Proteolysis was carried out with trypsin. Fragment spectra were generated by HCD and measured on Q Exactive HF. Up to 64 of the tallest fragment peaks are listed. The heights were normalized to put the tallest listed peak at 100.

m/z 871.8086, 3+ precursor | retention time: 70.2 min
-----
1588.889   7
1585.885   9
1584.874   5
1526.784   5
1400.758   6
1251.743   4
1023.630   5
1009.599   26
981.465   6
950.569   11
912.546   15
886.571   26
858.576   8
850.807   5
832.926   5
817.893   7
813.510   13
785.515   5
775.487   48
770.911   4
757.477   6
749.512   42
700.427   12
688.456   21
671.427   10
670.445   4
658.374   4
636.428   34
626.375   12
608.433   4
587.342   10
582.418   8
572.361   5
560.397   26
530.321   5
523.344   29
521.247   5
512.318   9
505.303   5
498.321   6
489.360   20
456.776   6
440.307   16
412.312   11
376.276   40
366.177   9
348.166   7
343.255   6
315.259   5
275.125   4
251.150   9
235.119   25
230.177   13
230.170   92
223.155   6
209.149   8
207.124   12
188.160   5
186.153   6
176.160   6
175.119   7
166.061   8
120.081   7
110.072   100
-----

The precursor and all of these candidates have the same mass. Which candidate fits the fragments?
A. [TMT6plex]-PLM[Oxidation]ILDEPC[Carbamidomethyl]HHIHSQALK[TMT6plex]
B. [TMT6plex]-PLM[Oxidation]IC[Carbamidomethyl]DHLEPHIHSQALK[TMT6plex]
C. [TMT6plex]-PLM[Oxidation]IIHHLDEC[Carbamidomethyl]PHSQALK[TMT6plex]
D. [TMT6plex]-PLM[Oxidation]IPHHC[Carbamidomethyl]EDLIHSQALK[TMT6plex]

C, that is, [TMT6plex]-PLM[Oxidation]IIHHLDEC[Carbamidomethyl]PHSQALK[TMT6plex]. Ion types: b and y; matched: 11 for A, 10 for B, 16 for C and 10 for D.

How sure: secure
Annotated peaks: 376.28 is y1 | 489.36 is y2 | 560.40 is y3 | 688.46 is y4 | 775.49 is y5 | 912.55 is y6 | 456.78 is y6^2+ | 1009.60 is y7 | 505.30 is y7^2+ | 1526.78 is y11 | 440.31 is b2 | 587.34 is b3 | 700.43 is b4 | 813.51 is b5 | 950.57 is b6 | 658.37 is b9^2+ | 670.45 is y4-H2O | 671.43 is y4-NH3 | 757.48 is y5-H2O | 523.34 is b3-CH4SO | 636.43 is b4-CH4SO | 749.51 is b5-CH4SO | 886.57 is b6-CH4SO | 1023.63 is b7-CH4SO | 1251.74 is b9-CH4SO | 412.31 is a2 | 785.52 is a5 | 207.12 is internal PH-CO | 223.16 is internal IH-CO | 235.12 is internal PH | 251.15 is internal IH | 275.13 is internal HH | 366.18 is internal HLD | 521.25 is internal PHSQA | 110.07 is Imm-H | 230.17 is whole tag